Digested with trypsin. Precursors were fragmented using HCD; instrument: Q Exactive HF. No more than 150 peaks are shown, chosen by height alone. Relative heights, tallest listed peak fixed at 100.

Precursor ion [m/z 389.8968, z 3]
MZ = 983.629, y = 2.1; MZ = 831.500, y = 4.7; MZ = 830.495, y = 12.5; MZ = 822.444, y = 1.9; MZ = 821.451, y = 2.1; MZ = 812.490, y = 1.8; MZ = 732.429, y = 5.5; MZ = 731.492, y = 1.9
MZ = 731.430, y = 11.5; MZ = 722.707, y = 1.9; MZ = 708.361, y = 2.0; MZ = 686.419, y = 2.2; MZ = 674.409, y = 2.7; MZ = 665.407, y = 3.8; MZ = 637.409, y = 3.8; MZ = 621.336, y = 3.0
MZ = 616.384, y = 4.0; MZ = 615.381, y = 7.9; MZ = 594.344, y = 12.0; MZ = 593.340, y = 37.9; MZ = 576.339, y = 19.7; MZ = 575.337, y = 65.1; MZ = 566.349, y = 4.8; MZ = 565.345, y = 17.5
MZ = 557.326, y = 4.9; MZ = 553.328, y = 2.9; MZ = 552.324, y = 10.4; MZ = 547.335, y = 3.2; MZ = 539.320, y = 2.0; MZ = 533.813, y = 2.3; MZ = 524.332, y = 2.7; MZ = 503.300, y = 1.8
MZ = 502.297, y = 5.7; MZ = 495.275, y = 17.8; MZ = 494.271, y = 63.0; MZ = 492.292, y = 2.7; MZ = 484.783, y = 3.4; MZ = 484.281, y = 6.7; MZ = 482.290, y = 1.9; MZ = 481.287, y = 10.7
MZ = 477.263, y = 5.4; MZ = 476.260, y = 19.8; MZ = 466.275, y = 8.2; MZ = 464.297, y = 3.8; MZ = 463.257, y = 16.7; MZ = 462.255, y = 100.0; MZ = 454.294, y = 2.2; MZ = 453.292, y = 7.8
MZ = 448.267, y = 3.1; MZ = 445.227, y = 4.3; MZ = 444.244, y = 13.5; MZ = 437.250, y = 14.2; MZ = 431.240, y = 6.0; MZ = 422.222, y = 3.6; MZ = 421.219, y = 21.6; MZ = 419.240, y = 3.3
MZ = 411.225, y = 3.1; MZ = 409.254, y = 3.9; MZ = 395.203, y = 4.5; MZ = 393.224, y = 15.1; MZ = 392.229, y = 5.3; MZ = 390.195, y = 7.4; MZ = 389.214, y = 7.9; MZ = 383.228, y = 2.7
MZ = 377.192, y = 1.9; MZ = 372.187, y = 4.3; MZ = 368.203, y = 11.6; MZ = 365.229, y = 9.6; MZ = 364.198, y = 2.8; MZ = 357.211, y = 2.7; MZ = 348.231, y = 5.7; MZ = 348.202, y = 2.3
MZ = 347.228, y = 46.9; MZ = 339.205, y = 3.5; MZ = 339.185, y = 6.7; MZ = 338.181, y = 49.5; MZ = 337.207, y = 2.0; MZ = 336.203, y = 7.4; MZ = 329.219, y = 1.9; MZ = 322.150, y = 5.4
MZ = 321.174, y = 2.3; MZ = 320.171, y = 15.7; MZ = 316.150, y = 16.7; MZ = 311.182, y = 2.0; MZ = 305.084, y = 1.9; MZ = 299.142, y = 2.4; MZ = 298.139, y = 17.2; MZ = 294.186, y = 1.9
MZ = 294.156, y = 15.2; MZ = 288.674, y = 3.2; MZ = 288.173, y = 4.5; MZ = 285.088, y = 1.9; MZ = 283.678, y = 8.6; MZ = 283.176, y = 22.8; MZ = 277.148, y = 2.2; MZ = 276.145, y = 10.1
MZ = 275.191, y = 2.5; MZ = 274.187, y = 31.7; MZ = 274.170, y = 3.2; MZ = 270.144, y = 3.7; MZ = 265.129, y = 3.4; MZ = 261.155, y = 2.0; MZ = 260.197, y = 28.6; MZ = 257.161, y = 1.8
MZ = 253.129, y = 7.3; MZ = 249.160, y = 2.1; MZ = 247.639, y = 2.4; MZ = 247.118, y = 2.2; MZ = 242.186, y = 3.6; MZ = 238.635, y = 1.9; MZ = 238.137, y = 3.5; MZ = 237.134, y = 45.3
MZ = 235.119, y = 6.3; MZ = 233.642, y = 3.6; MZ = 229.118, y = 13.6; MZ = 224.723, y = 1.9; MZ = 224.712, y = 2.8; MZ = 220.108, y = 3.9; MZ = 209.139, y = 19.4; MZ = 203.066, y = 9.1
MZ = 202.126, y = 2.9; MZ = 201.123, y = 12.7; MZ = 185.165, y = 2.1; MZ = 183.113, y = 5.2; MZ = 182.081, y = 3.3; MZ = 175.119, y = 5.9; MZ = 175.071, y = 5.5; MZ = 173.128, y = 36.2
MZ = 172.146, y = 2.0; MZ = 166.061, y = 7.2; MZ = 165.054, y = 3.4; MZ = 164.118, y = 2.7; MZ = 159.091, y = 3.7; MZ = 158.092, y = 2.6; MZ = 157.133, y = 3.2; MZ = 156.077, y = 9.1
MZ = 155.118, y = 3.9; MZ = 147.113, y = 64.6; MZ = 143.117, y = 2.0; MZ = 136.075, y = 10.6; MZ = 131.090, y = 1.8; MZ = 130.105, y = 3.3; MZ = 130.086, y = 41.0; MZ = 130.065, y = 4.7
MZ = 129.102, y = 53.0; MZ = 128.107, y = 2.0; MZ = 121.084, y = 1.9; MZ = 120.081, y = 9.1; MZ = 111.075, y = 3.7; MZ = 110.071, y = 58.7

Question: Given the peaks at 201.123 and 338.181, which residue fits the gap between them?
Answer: Gap: 137.058 | Match: histidine (H) | Residue mass: 137.059

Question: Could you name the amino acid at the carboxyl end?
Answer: Lysine (K).

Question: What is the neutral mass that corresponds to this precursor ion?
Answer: Evaluating 3 × (m/z − 1.00728) gives 1166.669 Da.

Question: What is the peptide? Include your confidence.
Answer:
* TVHVGVLDSLK (99%)

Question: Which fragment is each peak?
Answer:
110.071: imm H
111.075: imm H 13C
129.102: y1-H2O+
130.086: y1-NH3+
130.105: y1-H2O+ 13C
131.090: y1-NH3+ 13C
147.113: y1+
173.128: a2+
175.071: int DS-CO
183.113: b2-H2O+
201.123: b2+
202.126: b2+ 13C
203.066: int DS
209.139: int VH-CO
229.118: int LD
237.134: int VH
238.137: int VH 13C
238.635: b5-H2O++
242.186: y2-H2O+
247.639: b5++
260.197: y2+
288.173: y5++
288.674: y5++ 13C
294.156: int HVG
298.139: int LDS-H2O
299.142: int LDS-H2O 13C
316.150: int LDS
320.171: b3-H2O+
321.174: b3-H2O+ 13C
329.219: y3-H2O+
336.203: int VHV
337.207: int VHV 13C
338.181: b3+
339.185: b3+ 13C
347.228: y3+
348.231: y3+ 13C
357.211: y7-H2O++
393.224: int VHVG
409.254: a4+
411.225: b8++
419.240: b4-H2O+
437.250: b4+
444.244: y4-H2O+
445.227: y4-NH3+
462.255: y4+
463.257: y4+ 13C
466.275: a5+
476.260: b5-H2O+
477.263: b5-H2O+ 13C
484.281: y9++
484.783: y9++ 13C
494.271: b5+
495.275: b5+ 13C
533.813: y10++
557.326: y5-H2O+
565.345: a6+
566.349: a6+ 13C
575.337: y5+
576.339: y5+ 13C
593.340: b6+
594.344: b6+ 13C
674.409: y6+
731.430: y7+
732.429: y7+ 13C
812.490: y8-H2O+
821.451: b8+
830.495: y8+
831.500: y8+ 13C

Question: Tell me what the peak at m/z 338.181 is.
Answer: Ion: b3+. m/z: 338.181. Corresponds to the first 3 residues (TVH), charge 1+.

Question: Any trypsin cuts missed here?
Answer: It has none.

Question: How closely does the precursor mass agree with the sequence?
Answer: Theoretical m/z 389.8959; mass error +2.3 ppm.

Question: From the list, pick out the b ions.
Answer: b2, b3, b4, b5, b6 and b8.